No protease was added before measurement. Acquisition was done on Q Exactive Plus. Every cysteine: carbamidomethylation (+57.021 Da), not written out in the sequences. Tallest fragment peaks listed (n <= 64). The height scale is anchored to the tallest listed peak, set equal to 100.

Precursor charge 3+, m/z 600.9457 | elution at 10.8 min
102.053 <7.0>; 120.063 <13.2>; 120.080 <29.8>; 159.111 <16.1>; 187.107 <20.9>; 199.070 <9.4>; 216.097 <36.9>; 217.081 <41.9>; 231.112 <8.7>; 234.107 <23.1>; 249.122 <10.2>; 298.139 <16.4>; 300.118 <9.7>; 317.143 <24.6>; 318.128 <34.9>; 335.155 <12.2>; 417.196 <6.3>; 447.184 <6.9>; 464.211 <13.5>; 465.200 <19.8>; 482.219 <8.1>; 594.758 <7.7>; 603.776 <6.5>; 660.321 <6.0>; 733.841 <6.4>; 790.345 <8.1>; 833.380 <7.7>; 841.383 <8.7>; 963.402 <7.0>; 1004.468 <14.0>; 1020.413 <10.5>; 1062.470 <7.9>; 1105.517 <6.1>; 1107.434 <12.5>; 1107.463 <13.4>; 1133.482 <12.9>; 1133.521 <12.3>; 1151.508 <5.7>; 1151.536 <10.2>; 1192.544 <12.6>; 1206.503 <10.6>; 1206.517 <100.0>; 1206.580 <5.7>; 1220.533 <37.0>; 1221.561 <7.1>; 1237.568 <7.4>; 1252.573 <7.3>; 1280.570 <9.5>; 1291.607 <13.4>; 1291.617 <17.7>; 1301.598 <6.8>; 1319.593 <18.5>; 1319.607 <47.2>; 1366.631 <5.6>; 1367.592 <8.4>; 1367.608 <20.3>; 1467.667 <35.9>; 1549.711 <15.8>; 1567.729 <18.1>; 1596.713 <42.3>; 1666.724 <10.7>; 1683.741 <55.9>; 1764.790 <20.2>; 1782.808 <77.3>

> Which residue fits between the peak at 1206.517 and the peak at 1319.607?
Gap 113.090: leucine or isoleucine (L/I), residue mass 113.084.

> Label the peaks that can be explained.
y2 at 234.107; y3 at 335.155; y4 at 482.219; b2 at 187.107; b4 at 417.196; b10 at 1062.470; b12 at 1206.517; b12²⁺ at 603.776; b13 at 1319.607; b14²⁺ at 733.841; b15 at 1567.729; b16²⁺ at 841.383; y1-H2O at 102.053; y2-H2O at 216.097; y2-NH3 at 217.081; y3-H2O at 317.143; y3-NH3 at 318.128; y4-H2O at 464.211; y4-NH3 at 465.200; y11-NH3 at 1151.536; y12-H2O at 1237.568; y13-H2O at 1366.631; y13-NH3 at 1367.608; y14-H2O at 1467.667; y15-H2O at 1596.713; y16-H2O at 1683.741; b3-H2O at 298.139; b12-H2O²⁺ at 594.758; b13-H2O at 1301.598; b15-H2O at 1549.711; a2 at 159.111; a13 at 1291.607; int. FT-H2O at 231.112; int. FT at 249.122; Imm-F at 120.080

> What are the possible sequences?
* VSETESRGSESGIFTNT 0.99